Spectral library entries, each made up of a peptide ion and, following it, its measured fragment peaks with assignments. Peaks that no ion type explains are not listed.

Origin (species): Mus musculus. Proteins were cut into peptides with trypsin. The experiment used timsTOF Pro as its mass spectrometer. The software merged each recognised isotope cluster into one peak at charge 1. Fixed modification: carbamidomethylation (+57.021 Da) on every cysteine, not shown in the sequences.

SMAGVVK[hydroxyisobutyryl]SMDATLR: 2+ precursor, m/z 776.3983
1551.788;1000 [parent]
1333.714;102 [y12]
1205.661;22 [y10]
1106.590;220 [y9]
1092.504;11 [b10]
1007.519;282 [y8]
846.425;24 [b8]
793.384;338 [y7]
759.407;111 [b7]
741.400;24 [b7-H2O]
732.885;14 [y13++]
706.355;86 [y6]
575.312;14 [y5]
545.280;56 [b6]
527.266;32 [b6-H2O]
504.261;11 [y8++]
446.206;89 [b5]
428.194;26 [b5-H2O]
418.214;46 [a5]
347.140;32 [b4]
215.139;13 [int(TL)]
Reliability: 0.90

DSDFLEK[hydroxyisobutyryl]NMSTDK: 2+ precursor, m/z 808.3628
1615.718;1000 [parent]
1413.656;123 [y11]
1298.630;34 [y10]
1166.505;26 [b9]
1151.561;241 [y9]
1133.553;14 [y9-H2O]
1038.472;248 [y8]
1020.476;13 [y8-H2O]
921.416;60 [b7]
909.431;164 [y7]
707.288;85 [b6]
695.305;79 [y6]
689.283;17 [b6-H2O]
581.258;25 [y5]
578.247;97 [b5]
560.236;19 [b5-H2O]
465.161;70 [b4]
450.219;45 [y4]
447.151;16 [b4-H2O]
437.166;40 [a4]
363.189;17 [y3]
318.094;14 [b3]
Reliability: 0.90